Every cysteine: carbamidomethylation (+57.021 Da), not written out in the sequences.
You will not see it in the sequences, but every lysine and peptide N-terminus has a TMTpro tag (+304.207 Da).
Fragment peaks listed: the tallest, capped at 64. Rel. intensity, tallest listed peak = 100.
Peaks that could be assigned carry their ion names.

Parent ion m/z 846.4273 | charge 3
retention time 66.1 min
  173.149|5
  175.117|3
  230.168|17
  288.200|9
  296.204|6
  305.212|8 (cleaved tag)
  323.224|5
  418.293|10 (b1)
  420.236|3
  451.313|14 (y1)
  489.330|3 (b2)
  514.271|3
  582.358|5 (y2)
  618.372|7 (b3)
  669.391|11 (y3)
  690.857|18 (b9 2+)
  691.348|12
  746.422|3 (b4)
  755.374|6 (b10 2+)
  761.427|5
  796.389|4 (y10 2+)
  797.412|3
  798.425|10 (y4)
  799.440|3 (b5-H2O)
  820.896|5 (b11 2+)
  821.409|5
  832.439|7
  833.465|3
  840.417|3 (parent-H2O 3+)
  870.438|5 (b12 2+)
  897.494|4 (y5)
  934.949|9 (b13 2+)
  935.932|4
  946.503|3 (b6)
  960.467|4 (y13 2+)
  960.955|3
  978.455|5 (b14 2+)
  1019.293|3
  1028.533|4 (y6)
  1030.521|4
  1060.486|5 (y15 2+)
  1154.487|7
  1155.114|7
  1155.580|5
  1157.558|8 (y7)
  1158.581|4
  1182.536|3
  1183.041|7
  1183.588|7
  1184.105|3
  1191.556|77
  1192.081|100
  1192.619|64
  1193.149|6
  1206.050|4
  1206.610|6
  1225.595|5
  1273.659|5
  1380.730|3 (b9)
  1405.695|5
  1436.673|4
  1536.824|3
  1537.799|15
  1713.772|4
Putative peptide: LAEQAERYDEMVESMK
Assignment confidence: high, 99%
PTMs: only the fixed ones | Calculated mass: 2536.2799 Da | Precursor error: -7.8 ppm | Backbone bonds with an ion: 12 of 15

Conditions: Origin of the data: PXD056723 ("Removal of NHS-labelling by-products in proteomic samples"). The study covers Homo sapiens and Bos taurus. Conditions of this sample: strain: Expi293; material: cell line tryptic peptides; treatment: Tris quench. Digestion enzyme: trypsin. Peptides were fragmented with HCD and the spectra were recorded on Orbitrap Ascend.